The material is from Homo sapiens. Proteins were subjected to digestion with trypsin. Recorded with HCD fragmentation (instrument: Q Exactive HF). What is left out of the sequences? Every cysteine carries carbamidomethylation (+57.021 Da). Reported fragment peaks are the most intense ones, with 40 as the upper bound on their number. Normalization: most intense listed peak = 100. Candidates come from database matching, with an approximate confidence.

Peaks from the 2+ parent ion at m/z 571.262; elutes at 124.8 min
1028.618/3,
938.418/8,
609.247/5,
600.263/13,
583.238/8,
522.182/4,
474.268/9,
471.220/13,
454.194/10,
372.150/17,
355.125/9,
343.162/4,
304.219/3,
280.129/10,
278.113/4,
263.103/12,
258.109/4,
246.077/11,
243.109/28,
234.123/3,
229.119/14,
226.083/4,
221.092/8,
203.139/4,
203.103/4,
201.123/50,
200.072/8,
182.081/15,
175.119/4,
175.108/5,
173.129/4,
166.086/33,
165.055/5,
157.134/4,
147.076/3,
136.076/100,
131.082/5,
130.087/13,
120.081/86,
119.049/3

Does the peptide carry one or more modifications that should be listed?
No, none.

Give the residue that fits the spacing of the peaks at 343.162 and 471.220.
Difference 128.058, in line with glutamine (Q) (residue mass 128.059).

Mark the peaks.
166.086 -> y1 +F | 280.129 -> y2 +N | 229.119 -> b2 +DI | 343.162 -> b3 +N | 471.220 -> b4 +Q | 600.263 -> b5 +E | 263.103 -> y2-NH3 | 454.194 -> b4-NH3 | 583.238 -> b5-NH3 | 201.123 -> a2 | 243.109 -> NQ internal | 258.109 -> QE internal | 278.113 -> YN internal | 372.150 -> NQE internal | 120.081 -> imm F | 136.076 -> imm Y

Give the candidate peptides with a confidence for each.
DINQEVYNF (99%)

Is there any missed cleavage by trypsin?
Missed sites: 0.

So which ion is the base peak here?
The peak at m/z 136.076 belongs to imm Y, i.e. the immonium ion of tyrosine.

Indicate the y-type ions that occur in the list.
y1 and y2.

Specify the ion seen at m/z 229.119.
Identity of m/z 229.119: b2 - the first 2 residues (DI), charge 1+.